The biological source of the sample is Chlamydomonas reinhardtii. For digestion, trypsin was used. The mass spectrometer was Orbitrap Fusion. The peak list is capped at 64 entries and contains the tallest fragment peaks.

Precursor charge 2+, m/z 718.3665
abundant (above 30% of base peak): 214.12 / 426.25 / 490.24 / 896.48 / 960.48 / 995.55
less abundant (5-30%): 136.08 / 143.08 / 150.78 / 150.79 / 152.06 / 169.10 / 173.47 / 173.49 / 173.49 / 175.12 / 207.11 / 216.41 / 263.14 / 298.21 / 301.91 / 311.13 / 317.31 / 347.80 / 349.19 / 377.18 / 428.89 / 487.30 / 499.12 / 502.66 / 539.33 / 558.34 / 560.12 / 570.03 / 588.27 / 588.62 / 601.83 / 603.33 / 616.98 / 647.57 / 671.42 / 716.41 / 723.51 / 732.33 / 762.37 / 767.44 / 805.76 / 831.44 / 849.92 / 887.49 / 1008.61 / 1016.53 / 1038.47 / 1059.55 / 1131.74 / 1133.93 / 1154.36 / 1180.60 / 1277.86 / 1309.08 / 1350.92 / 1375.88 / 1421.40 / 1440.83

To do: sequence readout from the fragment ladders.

Converting the precursor at m/z 718.3665 (2+) to neutral mass gives 1434.718 Da.

y series (read from the C-terminus; start 19.018, water plus a proton):
y1 175.12: +156.10 = R
y? 490.24: +315.12 = a gap that could be E + W
y? 603.33: +113.09 = L/I
y? 716.41: +113.08 = L/I
y? 831.44: +115.03 = D
y? 960.48: +129.04 = E
y? 1059.55: +99.07 = V
Subtracting the last y ion from MH+: 376.18 = a gap that this step does not resolve

The b series is read from the N-terminus and starts from a proton (1.007):
b2 143.08: +142.07 = a mass that would fit A + A
b3 214.12: +71.04 = A
b4 377.18: +163.06 = Y

Together the steps give [142.07 Da]AYVEDLL[315.12 Da]R, with each open stretch written as its mass. Leu and Ile weigh the same, so both are written L.

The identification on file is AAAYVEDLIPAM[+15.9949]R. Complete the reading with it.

AA accounts for the 142.07 gap (calc. 142.074).
PAM[+15.9949] accounts for the 315.12 gap (calc. 315.125).
Its calculated mass is 1434.718 Da, and the precursor gives 1434.718.

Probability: 99%
Matched peaks:
490.24  y4+
960.48  y8+
214.12  b3+
896.48  y8-CH4SO+
426.25  y4-CH4SO+
995.55  y9-CH4SO+
1059.55  y9+
136.08  Imm-Y
603.33  y5+
377.18  b4+
716.41  y6+
175.12  y1+
831.44  y7+
767.44  y7-CH4SO+
143.08  b2+
539.33  y5-CH4SO+
349.19  a4+